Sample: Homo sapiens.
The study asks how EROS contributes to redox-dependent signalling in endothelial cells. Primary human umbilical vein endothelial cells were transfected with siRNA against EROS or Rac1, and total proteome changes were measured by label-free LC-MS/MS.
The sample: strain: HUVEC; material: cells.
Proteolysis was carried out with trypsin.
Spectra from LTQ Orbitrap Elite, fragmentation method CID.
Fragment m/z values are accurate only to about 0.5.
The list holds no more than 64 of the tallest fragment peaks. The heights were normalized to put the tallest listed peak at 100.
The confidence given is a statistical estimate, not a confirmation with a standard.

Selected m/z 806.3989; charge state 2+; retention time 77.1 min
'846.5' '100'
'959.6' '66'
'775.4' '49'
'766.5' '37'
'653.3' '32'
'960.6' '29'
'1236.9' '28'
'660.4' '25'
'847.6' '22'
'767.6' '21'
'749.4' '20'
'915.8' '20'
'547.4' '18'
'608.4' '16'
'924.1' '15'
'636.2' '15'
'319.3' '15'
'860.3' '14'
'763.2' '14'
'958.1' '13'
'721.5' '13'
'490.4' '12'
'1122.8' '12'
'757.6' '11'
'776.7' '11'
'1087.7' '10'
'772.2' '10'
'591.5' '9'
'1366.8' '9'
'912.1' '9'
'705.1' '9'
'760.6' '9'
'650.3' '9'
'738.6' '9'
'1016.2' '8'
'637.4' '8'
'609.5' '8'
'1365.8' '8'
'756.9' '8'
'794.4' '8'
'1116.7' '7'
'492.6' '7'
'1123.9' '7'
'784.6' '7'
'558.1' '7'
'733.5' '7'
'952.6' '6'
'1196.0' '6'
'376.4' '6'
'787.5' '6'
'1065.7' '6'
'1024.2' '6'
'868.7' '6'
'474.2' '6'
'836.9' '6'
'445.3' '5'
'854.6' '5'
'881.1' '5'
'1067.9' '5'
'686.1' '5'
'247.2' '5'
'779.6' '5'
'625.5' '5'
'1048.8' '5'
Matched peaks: 319.3: y3 +DGK; 547.4: y5 +EV; 660.4: y6 +I; 775.4: y7 +D; 846.5: y8 +A; 959.6: y9 +I; 1122.8: y10 +Y; 1236.9: y11 +N; 1365.8: y12 +E; 756.9: y13++ +F; 247.2: b2 +VF; 376.4: b3 +E; 490.4: b4 +N; 653.3: b5 +Y; 766.5: b6 +I; 952.6: b8 +AD; 1065.7: b9 +I; 636.2: b5-NH3; 749.4: b6-NH3; 1048.8: b9-NH3; 625.5: a5; 738.6: a6; 637.4: b5-NH3 isotope; 767.6: b6 isotope; 847.6: y8 isotope; 960.6: y9 isotope; 1123.9: y10 isotope
Assignment: VFENYIADIEVDGK (very high, 99%)
Modifications: none; Mass error: +0.3 ppm; Matched intensity: 64%; Bond coverage: 10 of 13; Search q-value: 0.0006; Organism: Homo sapiens; Neutral mass: 1610.783 Da; Stretches of unproven order: E10-V11, D12-K14